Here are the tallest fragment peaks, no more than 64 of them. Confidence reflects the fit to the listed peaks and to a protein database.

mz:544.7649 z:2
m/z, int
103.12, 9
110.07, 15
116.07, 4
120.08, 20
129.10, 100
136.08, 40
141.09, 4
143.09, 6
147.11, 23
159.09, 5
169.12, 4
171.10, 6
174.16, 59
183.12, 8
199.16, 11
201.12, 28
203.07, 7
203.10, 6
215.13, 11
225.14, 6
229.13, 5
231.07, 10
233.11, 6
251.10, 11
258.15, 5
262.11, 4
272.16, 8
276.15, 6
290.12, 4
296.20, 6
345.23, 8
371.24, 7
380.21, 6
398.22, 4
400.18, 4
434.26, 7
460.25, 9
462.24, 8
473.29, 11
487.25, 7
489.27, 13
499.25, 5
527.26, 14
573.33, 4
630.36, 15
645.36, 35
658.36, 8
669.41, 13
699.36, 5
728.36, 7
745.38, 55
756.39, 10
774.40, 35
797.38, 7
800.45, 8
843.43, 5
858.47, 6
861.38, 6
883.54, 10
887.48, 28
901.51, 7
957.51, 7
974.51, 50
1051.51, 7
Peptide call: DDLN[Deamidated]GLDVAR, 90%
Monoisotopic mass: 1087.5146 Da
Order not shown by the fragments: V8-R10
Assignments: 229.13 y2-NH3, 231.07 b2, 345.23 y3, 460.25 y4, 487.25 y9++, 573.33 y5, 630.36 y6, 728.36 y7-NH3, 745.38 y7, 858.47 y8

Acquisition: Peptides were generated by digestion with trypsin.